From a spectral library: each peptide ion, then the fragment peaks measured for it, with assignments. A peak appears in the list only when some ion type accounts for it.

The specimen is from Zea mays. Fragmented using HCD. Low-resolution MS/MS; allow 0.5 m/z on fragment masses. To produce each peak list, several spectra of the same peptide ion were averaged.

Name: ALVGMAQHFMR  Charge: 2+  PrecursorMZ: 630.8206
(120.21 259) [Imm-F]
(157.09 804) [a2]
(175.11 238) [y1]
(185.16 810) [b2]
(284.19 118) [b3]
(306.20 173) [y2]
(395.25 147) [y6^2+]
(453.37 180) [y3]
(489.45 274) [y8^2+]
(539.06 346) [y9^2+]
(590.35 268) [y4]
(718.47 185) [y5]
(789.47 411) [y6]
(920.42 134) [y7]
(977.54 999) [y8]
(978.51 640) [y8 isotope]
(1076.53 537) [y9]
(1077.61 327) [y9 isotope]
Chance of being right: 0.99

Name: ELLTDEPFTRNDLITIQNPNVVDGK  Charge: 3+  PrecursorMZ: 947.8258
(187.20 337) [y2-NH3]
(204.18 376) [y2]
(215.18 857) [a2]
(225.14 190) [b2-H2O]
(243.15 795) [b2]
(319.18 307) [y3]
(356.25 189) [b3]
(418.28 341) [y4]
(439.26 189) [b4-H2O]
(517.41 192) [y5]
(554.41 175) [b5-H2O]
(711.47 170) [y7-NH3]
(716.71 388) [b12^2+]
(728.48 999) [y7]
(729.50 538) [y7 isotope]
(773.22 204) [b13^2+]
(842.55 616) [y8]
(843.60 320) [y8 isotope]
(889.72 202) [y16-H2O^2+]
(953.57 472) [y9-NH3]
(954.56 219) [y9-NH3 isotope]
(970.60 450) [y9]
(971.57 242) [y9 isotope]
(1071.34 454) [y19^2+]
(1083.64 304) [y10]
(1084.68 166) [y10 isotope]
(1135.89 170) [y20^2+]
(1184.68 568) [y11]
(1185.71 482) [y11 isotope]
(1244.05 407) [y22^2+]
(1431.82 158) [b12]
(1432.82 167) [b12 isotope]
(1544.91 219) [b13]
Chance of being right: 0.99

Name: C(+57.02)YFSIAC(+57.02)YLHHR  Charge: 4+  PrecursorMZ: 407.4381
(136.03 447) [Imm-Y]
(158.10 67) [y1-NH3]
(175.12 483) [y1]
(225.29 134) [y3^2+]
(294.23 80) [y2-H2O]
(296.18 999) [a2 or y6^3+]
(312.25 303) [y2]
(324.09 395) [b2]
(432.32 53) [y3-NH3]
(443.44 245) [y6^2+]
(449.25 508) [y3]
(450.25 127) [y3 isotope]
(471.30 305) [b3]
(472.23 77) [b3 isotope]
(478.92 174) [y7^2+]
(540.24 132) [b4-H2O]
(541.20 49) [b4-H2O isotope]
(558.38 100) [b4]
(562.39 360) [y4]
(563.45 112) [y4 isotope]
(725.48 292) [y5]
(726.50 146) [y5 isotope]
(885.56 52) [y6]
Chance of being right: 0.99